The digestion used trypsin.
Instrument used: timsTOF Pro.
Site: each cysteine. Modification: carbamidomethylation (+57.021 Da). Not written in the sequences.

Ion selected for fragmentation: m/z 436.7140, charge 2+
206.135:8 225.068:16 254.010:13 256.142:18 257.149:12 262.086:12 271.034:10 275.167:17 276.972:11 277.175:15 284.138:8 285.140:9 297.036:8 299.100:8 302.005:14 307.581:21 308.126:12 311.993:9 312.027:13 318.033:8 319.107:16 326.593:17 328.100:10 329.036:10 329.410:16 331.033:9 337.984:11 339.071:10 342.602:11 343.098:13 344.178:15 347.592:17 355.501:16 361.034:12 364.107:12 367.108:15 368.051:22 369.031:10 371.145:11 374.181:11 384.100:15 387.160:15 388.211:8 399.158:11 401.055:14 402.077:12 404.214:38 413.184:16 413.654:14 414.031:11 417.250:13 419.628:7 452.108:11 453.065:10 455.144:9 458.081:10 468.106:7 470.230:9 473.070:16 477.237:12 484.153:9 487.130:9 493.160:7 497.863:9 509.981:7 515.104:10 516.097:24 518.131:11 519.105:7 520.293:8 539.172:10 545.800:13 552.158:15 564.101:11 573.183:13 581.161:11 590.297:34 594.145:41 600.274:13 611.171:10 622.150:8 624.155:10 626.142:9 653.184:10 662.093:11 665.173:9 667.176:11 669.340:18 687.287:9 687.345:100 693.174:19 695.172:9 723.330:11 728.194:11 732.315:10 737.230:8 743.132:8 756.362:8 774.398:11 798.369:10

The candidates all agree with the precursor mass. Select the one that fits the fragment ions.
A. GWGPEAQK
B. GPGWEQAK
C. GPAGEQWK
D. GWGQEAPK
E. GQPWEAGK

Chosen: E (GQPWEAGK).

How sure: 0.90
Identified fragments: y3 +AGK 275.167, y4 +E 404.214, y5 +W 590.297, y6 +P 687.345, y6²⁺ 344.178, y6-H2O 669.340, y7-NH3 798.369